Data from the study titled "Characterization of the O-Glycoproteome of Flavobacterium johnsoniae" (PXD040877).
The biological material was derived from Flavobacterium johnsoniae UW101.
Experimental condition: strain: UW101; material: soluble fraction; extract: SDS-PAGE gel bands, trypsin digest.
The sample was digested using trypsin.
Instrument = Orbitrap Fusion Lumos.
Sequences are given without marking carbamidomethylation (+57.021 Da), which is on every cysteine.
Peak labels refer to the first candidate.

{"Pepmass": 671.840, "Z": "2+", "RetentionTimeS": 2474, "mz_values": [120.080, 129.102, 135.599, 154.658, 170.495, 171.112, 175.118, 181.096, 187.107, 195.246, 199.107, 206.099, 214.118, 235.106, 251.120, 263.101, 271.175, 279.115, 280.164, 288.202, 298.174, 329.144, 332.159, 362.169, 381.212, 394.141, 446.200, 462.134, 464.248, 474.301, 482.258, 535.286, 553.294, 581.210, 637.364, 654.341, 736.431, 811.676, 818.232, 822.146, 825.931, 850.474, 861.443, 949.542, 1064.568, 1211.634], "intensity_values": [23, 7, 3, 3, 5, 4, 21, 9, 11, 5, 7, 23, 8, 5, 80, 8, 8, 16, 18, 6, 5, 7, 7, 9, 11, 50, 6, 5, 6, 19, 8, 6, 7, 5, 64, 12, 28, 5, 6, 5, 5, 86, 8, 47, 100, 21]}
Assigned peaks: 175.118 (y(1) +R) | 288.202 (y(2) +L) | 474.301 (y(4) +SV) | 637.364 (y(5) +Y) | 736.431 (y(6) +V) | 850.474 (y(7) +N) | 949.542 (y(8) +V) | 1064.568 (y(9) +D) | 1211.634 (y(10) +F) | 279.115 (b(2) +MF) | 394.141 (b(3) +D) | 271.175 (y(2)-NH3) | 251.120 (a(2)) | 187.107 (internal SV) | 214.118 (internal VN) | 235.106 (internal FD-CO) | 263.101 (internal FD) | 329.144 (internal DVN) | 362.169 (internal FDV) | 120.080 (F immonium)
Potential peptides:
- MFDVNVYSVLR [confident]
Monoisotopic mass: 1341.6751 Da | Explained intensity: 76% | Backbone bonds with an ion: 9 of 10 | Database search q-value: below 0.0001 | Source protein: Short-chain dehydrogenase/reductase SDR (Fjoh_3192, A5FF05) | Position in protein: 106-116 | Taxon: Flavobacterium johnsoniae | Neutral mass: 1341.665 Da | Stretches of unproven order: S8-V9